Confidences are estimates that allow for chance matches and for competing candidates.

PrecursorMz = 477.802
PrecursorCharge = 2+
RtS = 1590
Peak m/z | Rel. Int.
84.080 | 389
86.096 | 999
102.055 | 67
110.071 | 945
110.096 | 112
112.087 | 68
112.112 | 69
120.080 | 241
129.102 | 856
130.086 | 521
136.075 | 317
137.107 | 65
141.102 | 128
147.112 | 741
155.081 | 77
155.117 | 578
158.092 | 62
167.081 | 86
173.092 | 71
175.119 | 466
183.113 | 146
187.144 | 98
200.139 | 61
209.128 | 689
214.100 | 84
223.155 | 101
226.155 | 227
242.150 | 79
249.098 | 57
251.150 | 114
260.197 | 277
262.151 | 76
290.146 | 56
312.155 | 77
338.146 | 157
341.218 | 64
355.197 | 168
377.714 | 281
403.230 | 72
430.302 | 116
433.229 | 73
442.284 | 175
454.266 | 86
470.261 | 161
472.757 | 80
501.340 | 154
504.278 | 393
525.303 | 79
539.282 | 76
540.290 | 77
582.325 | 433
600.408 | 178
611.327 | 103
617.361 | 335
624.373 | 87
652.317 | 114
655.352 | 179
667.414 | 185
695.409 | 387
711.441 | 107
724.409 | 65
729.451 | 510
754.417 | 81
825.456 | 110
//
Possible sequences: {"[Delta:H(2)C(2)]-AKEVAGLIK": 0.85}
Calculated mass: 953.5910 Da
Intensity explained: 52%
Bonds covered: 7 of 8
Source protein: Large ribosomal subunit protein uL11 (rplK, A0A0H5B2V0)
Protein positions: 2-10
Species: Prevotella intermedia
Precursor neutral mass: 953.589 Da
Fragment annotation: 84.08 is immonium K-NH3; 86.10 is immonium L/I; 102.06 is immonium E; 129.10 is y1-H2O; 130.09 is y1-NH3; 147.11 is y1; 209.13 is b2-NH3; 226.16 is b2; 242.15 is int. AGL; 260.20 is y2; 341.22 is int. VAGL; 355.20 is b3; 430.30 is y4; 454.27 is b4; 501.34 is y5; 525.30 is b5; 582.33 is b6; 600.41 is y6; 667.41 is a7; 695.41 is b7; 711.44 is y7-H2O; 729.45 is y7

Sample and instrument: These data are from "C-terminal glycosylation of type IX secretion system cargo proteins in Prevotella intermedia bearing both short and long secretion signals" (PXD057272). The sample derives from Prevotella intermedia ATCC 25611 = DSM 20706. Conditions of this sample: strain: ATCC 25611; medium: brain-heart infusion and tryptic soy broth with hemin, vitamin K and cysteine; time: 24 h growth. Protein digestion was performed with trypsin. These spectra were measured on Orbitrap Fusion Lumos.